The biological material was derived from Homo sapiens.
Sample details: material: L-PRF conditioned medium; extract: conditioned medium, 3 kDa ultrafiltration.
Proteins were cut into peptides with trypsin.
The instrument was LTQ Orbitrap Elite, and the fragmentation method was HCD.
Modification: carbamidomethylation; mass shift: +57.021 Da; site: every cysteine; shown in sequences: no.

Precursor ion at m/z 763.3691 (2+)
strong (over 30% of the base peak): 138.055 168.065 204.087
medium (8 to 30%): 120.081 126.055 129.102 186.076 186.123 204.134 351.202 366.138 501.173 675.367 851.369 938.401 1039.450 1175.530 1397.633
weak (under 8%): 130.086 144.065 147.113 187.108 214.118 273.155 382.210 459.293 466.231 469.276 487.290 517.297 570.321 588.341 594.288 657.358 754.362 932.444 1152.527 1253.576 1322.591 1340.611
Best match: KGSTLTSPCQDFGK
Confidence: confident, 99%
Modifications: only the fixed ones; Calculated mass: 1524.7242 Da; Mass error: -0.4 ppm; Bonds covered: 12 of 13; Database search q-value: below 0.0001; Protein match: Pleckstrin (PLEK, P08567); Location: 51-64; Organism: Homo sapiens; Precursor neutral mass: 1524.724 Da; Residues the ladder does not order: P8-C9
Annotated peaks: 120.08 = Imm-F; 129.10 = y1-H2O; 130.09 = y1-NH3; 147.11 = y1; 186.12 = b2; 187.11 = y2-NH3; 204.13 = y2; 273.16 = b3; 351.20 = y3; 459.29 = a5; 466.23 = y4; 469.28 = b5-H2O; 487.29 = b5; 501.17 = int PCQD; 570.32 = b6-H2O; 594.29 = y5; 657.36 = b7-H2O; 675.37 = b7; 754.36 = parent-H2O^2; 851.37 = y7; 932.44 = b9; 938.40 = y8; 1039.45 = y9; 1152.53 = y10; 1175.53 = b11; 1253.58 = y11; 1322.59 = b12; 1340.61 = y12; 1397.63 = y13